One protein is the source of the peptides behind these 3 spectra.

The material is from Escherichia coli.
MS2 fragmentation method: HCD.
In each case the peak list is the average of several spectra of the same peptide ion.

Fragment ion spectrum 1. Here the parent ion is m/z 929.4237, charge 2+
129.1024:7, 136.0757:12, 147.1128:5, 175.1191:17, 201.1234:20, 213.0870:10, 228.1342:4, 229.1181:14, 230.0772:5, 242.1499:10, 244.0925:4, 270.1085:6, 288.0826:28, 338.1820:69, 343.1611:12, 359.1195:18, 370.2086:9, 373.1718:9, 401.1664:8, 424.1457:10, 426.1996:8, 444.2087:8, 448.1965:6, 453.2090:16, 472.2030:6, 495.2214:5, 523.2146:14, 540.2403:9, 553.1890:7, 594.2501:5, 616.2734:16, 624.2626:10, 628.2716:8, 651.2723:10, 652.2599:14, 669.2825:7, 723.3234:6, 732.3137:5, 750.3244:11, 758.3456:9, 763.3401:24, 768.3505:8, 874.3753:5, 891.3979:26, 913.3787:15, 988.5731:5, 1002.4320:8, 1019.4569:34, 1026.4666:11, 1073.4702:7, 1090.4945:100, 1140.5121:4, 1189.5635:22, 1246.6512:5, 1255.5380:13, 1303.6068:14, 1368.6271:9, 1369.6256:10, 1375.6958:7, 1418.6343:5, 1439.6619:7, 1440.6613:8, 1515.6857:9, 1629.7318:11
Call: VEGGPDNVAQQFYDYR
Assignment confidence: 99%
Alternative assignments: none close
Annotation: immonium Y (136.0757), y1 (175.1191), a2 (201.1234), internal PD (213.0870), b2 (229.1181), internal DN (230.0772), internal EGG (244.0925), internal GPD (270.1085), y2 (338.1820), b4 (343.1611), internal PDNV (426.1996), y3 (453.2090), y4 (616.2734), b7-H2O (651.2723), b7-NH3 (652.2599), b7 (669.2825), y12^2+ (758.3456), y5 (763.3401), b8 (768.3505), y6-NH3 (874.3753), y6 (891.3979), y7-NH3 (1002.4320), y7 (1019.4569), y8-NH3 (1073.4702), y8 (1090.4945), y9 (1189.5635), y10 (1303.6068), y11 (1418.6343), y12 (1515.6857), y14 (1629.7318)

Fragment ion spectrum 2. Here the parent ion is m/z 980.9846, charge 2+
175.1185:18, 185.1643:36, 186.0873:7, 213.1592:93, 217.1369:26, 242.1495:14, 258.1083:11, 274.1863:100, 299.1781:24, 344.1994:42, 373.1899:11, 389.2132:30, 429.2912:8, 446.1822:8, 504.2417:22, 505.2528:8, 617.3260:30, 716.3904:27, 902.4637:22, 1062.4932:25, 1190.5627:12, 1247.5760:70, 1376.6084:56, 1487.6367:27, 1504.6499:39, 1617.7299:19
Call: VLMIQEGQC[Carbamidomethyl]WVIDDVR
Assignment confidence: 99%
Alternative assignments: none close
Annotation: y1 (175.1185), a2 (185.1643), internal GQ (186.0873), b2 (213.1592), internal IQ (242.1495), internal QE (258.1083), y2 (274.1863), b3 (344.1994), internal MIQ (373.1899), y3 (389.2132), internal C[Carbamidomethyl]WV (446.1822), y4 (504.2417), y4 isotope (505.2528), y5 (617.3260), y6 (716.3904), y7 (902.4637), y8 (1062.4932), y9 (1190.5627), y10 (1247.5760), y11 (1376.6084), y12-NH3 (1487.6367), y12 (1504.6499), y13 (1617.7299)

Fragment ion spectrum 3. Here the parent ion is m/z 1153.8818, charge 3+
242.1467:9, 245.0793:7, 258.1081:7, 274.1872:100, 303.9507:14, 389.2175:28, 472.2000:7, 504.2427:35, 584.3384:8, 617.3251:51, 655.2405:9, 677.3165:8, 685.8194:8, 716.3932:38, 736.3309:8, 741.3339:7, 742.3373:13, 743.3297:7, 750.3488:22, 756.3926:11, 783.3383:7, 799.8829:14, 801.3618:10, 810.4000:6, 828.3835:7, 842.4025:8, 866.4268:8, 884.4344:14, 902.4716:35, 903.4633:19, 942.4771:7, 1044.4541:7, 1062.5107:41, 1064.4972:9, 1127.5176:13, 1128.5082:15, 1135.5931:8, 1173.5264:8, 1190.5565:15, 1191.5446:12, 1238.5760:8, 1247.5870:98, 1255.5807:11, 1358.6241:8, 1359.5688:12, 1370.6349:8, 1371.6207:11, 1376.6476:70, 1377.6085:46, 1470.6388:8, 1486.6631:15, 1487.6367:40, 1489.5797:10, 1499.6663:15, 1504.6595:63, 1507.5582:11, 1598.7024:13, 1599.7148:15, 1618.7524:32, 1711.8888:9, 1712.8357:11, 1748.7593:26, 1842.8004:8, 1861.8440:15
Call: VDLKQGDQGWQDEVLMIQEGQC[Carbamidomethyl]WVIDDVR
Assignment confidence: 99%
Alternative assignments: none close
Annotation: internal IQ (242.1467), internal DE (245.0793), internal QE (258.1081), y2 (274.1872), y3 (389.2175), internal QDEV (472.2000), y4 (504.2427), b5 (584.3384), y5 (617.3251), b12-NH3^2+ (677.3165), b12^2+ (685.8194), y6 (716.3932), b13-H2O^2+ (741.3339), b13^2+ (750.3488), b7 (756.3926), b14^2+ (799.8829), b8-H2O (866.4268), b8 (884.4344), y7 (902.4716), y7 isotope (903.4633), y8-H2O (1044.4541), y8 (1062.5107), b10 (1127.5176), b10 isotope (1128.5082), y9-NH3 (1173.5264), y9 (1190.5565), y9 isotope (1191.5446), b11-NH3 (1238.5760), y10 (1247.5870), b11 (1255.5807), y11-H2O (1358.6241), y11-NH3 (1359.5688), b12 (1370.6349), b12 isotope (1371.6207), y11 (1376.6476), y12-H2O (1486.6631), y12-NH3 (1487.6367), b13 (1499.6663), y12 (1504.6595), b14 (1598.7024), y13-H2O (1599.7148), b15 (1711.8888), y14 (1748.7593), b16 (1842.8004), y15 (1861.8440)

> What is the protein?
Uncharacterized lipoprotein YbjP (ybjP, P75818).

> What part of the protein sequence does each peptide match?
VEGGPDNVAQQFYDYR (37-52), VDLKQGDQGWQDEVLMIQEGQCWVIDDVR (123-151), VLMIQEGQCWVIDDVR (136-151).

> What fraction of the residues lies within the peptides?
Sequence coverage: 45/171 residues, 26%.